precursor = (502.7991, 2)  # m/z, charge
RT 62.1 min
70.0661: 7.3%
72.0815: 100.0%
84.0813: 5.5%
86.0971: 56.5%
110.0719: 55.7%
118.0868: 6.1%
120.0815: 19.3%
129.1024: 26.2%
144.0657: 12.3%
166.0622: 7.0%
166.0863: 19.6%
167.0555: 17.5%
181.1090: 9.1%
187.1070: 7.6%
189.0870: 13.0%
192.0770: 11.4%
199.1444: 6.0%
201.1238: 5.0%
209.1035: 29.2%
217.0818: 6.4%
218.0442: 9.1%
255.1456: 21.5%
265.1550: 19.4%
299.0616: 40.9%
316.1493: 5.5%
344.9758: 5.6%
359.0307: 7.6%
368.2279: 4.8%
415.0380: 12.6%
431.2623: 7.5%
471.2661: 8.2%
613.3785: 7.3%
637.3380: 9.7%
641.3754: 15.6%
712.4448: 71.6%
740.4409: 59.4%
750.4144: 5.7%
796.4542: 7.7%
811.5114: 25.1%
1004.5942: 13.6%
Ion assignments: [(72.0815, "imm. V"), (712.4448, "a7"), (740.4409, "b7"), (86.0971, "imm. L/I"), (166.0863, "y1"), (265.1550, "y2"), (120.0815, "imm. F"), (641.3754, "b6"), (1004.5942, "parent"), (471.2661, "b4"), (613.3785, "a6"), (84.0813, "imm. K-NH3")]
Interpretation: RAKDGLVVF
Assignment confidence: confident
Monoisotopic mass: 1003.5815 Da
Precursor error: +2.2 ppm
Intensity explained: 51%
Cleavages seen: 4 of 8
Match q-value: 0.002
Source protein: Secernin-1 (SCRN1, Q12765)
Residues: 16-24
Neutral mass: 1003.584 Da

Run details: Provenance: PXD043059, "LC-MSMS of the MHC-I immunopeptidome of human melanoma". The sample under study is from Homo sapiens. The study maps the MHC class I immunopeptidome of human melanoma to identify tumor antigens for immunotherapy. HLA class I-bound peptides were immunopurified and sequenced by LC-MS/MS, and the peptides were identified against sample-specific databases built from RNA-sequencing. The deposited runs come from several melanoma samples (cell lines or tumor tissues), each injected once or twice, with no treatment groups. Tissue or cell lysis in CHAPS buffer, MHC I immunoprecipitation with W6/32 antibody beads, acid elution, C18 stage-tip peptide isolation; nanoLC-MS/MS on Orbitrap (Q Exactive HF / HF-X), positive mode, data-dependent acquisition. Sample preparation did not include digestion with a protease.